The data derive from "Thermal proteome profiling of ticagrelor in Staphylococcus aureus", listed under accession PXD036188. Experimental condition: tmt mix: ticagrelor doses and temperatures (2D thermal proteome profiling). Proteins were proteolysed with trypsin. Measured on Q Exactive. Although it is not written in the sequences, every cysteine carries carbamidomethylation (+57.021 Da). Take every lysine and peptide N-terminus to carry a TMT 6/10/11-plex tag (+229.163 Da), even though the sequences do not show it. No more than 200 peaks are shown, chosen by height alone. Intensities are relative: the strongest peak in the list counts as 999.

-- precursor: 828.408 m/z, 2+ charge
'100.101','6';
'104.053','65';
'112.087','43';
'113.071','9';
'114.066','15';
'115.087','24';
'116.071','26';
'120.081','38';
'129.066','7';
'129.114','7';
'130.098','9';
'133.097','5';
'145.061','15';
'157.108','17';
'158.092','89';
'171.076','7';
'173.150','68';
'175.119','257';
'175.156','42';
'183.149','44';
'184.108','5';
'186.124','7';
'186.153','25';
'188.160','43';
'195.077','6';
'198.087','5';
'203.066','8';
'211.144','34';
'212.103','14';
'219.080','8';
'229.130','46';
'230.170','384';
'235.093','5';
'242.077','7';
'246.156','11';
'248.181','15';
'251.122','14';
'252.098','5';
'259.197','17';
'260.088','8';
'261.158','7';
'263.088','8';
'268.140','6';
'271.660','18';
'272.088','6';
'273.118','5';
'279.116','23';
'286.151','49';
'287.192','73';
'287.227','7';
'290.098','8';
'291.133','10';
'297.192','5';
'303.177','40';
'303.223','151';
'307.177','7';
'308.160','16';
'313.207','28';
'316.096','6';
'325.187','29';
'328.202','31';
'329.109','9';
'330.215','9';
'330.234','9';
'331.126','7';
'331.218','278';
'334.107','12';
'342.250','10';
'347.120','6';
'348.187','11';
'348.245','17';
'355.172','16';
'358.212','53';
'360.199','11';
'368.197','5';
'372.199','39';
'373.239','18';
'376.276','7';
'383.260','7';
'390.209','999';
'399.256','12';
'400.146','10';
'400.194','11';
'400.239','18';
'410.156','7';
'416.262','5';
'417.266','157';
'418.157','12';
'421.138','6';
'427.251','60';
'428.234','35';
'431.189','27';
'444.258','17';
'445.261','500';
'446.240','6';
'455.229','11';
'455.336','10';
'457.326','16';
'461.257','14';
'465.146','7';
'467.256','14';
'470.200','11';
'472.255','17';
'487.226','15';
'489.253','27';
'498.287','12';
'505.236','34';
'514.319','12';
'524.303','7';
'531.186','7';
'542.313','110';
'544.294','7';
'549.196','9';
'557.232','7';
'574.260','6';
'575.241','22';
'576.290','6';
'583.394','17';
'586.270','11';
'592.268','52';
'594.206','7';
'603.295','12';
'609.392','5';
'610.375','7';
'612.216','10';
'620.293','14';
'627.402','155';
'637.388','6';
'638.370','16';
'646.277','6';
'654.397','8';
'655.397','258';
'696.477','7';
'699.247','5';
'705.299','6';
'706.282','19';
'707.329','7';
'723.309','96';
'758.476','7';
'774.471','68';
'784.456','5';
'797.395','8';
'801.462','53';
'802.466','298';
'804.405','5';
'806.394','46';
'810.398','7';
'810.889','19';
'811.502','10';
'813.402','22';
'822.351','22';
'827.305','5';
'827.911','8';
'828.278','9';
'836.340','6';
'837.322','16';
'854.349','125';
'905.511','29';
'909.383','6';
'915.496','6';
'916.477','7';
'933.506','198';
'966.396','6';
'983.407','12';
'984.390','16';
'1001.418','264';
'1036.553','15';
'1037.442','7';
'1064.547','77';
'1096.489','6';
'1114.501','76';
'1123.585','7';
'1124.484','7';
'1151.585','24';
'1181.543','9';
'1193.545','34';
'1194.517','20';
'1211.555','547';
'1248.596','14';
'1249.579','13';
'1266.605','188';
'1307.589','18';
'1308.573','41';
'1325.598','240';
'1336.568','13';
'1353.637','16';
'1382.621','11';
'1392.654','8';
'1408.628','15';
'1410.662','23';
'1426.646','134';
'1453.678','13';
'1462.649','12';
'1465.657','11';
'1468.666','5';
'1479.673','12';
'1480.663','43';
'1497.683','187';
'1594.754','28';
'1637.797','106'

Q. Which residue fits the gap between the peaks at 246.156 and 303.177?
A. Spacing 57.021 -> glycine (G), residue mass 57.021.

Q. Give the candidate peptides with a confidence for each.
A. TNPIFMMSDSGAR - 0.99

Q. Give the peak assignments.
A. y1+ = 175.12 | y2+ = 246.16 | y3+ = 303.18 | y4+ = 390.21 | y5+ = 505.24 | y6+ = 592.27 | y7+ = 723.31 | y8+ = 854.35 | y9+ = 1001.42 | y10+ = 1114.50 | y11+ = 1211.56 | y12+ = 1325.60 | b1+ = 331.22 | b2+ = 445.26 | b3+ = 542.31 | b4+ = 655.40 | b5+ = 802.47 | b6+ = 933.51 | b7+ = 1064.55 | b8+ = 1151.59 | b9+ = 1266.61 | b10+ = 1353.64 | b11+ = 1410.66 | y1-H2O+ = 157.11 | y1-NH3+ = 158.09 | y2-NH3+ = 229.13 | y3-NH3+ = 286.15 | y4-H2O+ = 372.20 | y5-H2O+ = 487.23 | y6-H2O+ = 574.26 | y6-NH3+ = 575.24 | y7-H2O+ = 705.30 | y7-NH3+ = 706.28 | y8-H2O+ = 836.34 | y8-NH3+ = 837.32 | y9-H2O+ = 983.41 | y9-NH3+ = 984.39 | y10-H2O+ = 1096.49 | y11-H2O+ = 1193.55 | y11-NH3+ = 1194.52 | y12-H2O+ = 1307.59 | y12-NH3+ = 1308.57 | b2-H2O+ = 427.25 | b2-NH3+ = 428.23 | b3-H2O+ = 524.30 | b4-H2O+ = 637.39 | b4-NH3+ = 638.37 | b5-H2O+ = 784.46 | b6-H2O+ = 915.50 | b6-NH3+ = 916.48 | b9-H2O+ = 1248.60 | b9-NH3+ = 1249.58 | b11-H2O+ = 1392.65 | a1+ = 303.22 | a2+ = 417.27 | a3+ = 514.32 | a4+ = 627.40 | a5+ = 774.47 | a6+ = 905.51 | a7+ = 1036.55 | a8+ = 1123.59 | int. GA = 129.07 | int. SG = 145.06 | int. PI-CO = 183.15 | int. NP-CO = 184.11 | int. SD = 203.07 | int. PI = 211.14 | int. NP = 212.10 | int. MS = 219.08 | int. MM-CO = 235.09 | int. DSG-H2O = 242.08 | int. FM-CO = 251.12 | int. DSG = 260.09 | int. IF = 261.16 | int. MM = 263.09 | int. SDS-H2O = 272.09 | int. FM = 279.12 | int. SDS = 290.10 | int. MSD-H2O = 316.10 | int. NPI = 325.19 | int. DSGA = 331.13 | int. MSD = 334.11 | int. SDSG = 347.12 | int. PIF = 358.21 | int. FMM = 410.16 | int. MSDS = 421.14 | int. MMSD = 465.15 | int. NPIF = 472.26 | int. PIFM = 489.25 | int. PIFMM = 620.29 | int. PIFMMS = 707.33 | Imm-M = 104.05 | Imm-R-NH3 = 112.09 | Imm-F = 120.08 | Imm-R = 129.11 | tag ion = 230.17

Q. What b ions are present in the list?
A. b1, b2, b3, b4, b5, b6, b7, b8, b9, b10 and b11.

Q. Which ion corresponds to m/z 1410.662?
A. m/z 1410.662, ion b11+, the first 11 residues (TNPIFMMSDSG), charge 1+.